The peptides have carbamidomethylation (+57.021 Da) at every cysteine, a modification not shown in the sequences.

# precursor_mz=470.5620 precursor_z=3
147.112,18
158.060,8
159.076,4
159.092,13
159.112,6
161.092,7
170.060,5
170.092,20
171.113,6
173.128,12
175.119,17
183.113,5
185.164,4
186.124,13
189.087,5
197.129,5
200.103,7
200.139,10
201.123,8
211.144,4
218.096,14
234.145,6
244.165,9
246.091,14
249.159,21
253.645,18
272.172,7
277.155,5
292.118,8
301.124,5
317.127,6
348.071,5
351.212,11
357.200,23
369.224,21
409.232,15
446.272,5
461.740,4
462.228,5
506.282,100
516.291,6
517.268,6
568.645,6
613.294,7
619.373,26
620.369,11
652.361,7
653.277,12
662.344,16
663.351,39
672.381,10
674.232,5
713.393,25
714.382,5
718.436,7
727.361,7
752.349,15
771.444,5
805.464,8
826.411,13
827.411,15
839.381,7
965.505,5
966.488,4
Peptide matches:
1. NMAQCSVLPPRH (high)
Modifications: only the fixed ones
Share of listed intensity explained: 31%
Bond coverage: 8 of 11
Neutral mass: 1408.664 Da
Residues the ladder does not order: N1-M2, P10-H12
What each peak is:
m/z 506.282: y4+
m/z 619.373: y5+
m/z 253.645: y4++
m/z 409.232: y3+
m/z 218.096: a2+
m/z 246.091: b2+
m/z 351.212: y6-NH3++
m/z 805.464: y7+
m/z 718.436: y6+
m/z 317.127: b3+
m/z 965.505: y8+
m/z 674.232: b6-H2O+

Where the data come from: Species of origin: Cricetulus griseus. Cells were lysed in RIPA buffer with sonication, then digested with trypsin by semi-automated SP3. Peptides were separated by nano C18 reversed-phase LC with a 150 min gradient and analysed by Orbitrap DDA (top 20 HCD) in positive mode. Sample conditions: strain: CHO-K1 (monoclonal antibody producing); material: cells; medium: SFM-II; treatment: 37 °C (no shift). The protein sample was treated with trypsin for digestion. Fragmentation was carried out by HCD, with Orbitrap Eclipse as the instrument.